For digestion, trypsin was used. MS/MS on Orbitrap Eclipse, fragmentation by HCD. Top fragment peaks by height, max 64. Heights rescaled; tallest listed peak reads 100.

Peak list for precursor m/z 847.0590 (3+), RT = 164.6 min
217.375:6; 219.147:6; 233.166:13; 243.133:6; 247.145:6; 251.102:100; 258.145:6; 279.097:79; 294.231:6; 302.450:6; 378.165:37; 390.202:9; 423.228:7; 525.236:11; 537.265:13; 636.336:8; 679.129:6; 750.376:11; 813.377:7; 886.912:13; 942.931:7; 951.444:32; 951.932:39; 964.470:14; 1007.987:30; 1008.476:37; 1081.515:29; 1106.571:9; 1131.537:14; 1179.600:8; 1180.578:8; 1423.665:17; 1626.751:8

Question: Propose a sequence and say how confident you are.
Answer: DYVFIEFCVEDSKDVNVNFEK (confidence 0.99)

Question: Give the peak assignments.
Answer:
mz,ion
251.10,a2
279.10,b2
378.17,b3
951.44,y16++
1007.99,y17++
1081.52,y18++
1423.67,y12
964.47,y8
886.91,y15++
537.27,y4
750.38,y6
525.24,b4
390.20,internal FIE
636.34,y5
1179.60,y10
813.38,y14++
942.93,y16-NH3++
423.23,y3
247.15,internal VF
243.13,internal IE
258.15,y2-H2O
219.15,internal VF-CO

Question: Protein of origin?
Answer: Prostaglandin E synthase 3 (I79_013473, G3HRM9), residues 12 to 32 (shared; other genes: 1).